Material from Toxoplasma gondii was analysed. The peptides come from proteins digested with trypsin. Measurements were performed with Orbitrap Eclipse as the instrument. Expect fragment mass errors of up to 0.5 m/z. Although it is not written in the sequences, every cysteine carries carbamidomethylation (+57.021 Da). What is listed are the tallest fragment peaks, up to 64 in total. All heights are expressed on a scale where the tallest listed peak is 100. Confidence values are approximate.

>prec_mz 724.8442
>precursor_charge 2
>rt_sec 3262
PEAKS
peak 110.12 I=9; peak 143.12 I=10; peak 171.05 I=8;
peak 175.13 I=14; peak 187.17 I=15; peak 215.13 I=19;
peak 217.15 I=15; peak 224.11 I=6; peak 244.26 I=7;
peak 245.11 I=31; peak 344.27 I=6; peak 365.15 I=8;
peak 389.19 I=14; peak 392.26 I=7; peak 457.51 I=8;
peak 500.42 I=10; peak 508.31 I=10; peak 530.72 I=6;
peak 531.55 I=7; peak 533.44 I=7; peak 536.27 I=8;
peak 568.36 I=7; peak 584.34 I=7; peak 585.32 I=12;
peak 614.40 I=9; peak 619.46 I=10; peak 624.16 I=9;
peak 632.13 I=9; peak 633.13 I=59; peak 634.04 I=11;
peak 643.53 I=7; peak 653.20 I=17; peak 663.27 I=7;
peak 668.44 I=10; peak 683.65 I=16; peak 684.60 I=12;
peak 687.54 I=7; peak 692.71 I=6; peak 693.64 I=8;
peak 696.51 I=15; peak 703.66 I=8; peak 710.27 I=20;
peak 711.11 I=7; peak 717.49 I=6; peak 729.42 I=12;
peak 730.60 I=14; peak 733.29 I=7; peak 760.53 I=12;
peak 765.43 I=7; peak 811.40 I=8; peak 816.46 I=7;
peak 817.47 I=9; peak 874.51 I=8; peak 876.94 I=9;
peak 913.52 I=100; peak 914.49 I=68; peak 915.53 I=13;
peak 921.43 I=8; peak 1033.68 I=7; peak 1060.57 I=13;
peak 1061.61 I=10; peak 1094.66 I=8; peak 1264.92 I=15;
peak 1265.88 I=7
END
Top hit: GSPFFPSPSASPDR
Confidence in the match: 0.99
Elemental formula: C65H93N17O21
Theoretical neutral mass: 1447.6732 Da
Mass error: +0.5 ppm
Matched intensity: 38%
Backbone bonds with an ion: 7 of 13
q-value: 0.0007
Measured neutral mass: 1447.674 Da
Labelled peaks: 913.52 [y9]; 914.49 [y9 isotope]; 696.51 [y13^2]; 389.19 [b4]; 175.13 [y1]; 1060.57 [y10]; 729.42 [y7]; 1061.61 [y10 isotope]; 508.31 [a5]; 817.47 [b8]; 614.40 [y6-H2O]; 536.27 [b5]; 457.51 [y9^2]; 365.15 [y7^2]; 687.54 [y13-H2O^2]; 816.46 [y8]; 224.11 [b3-H2O]; 530.72 [y10^2]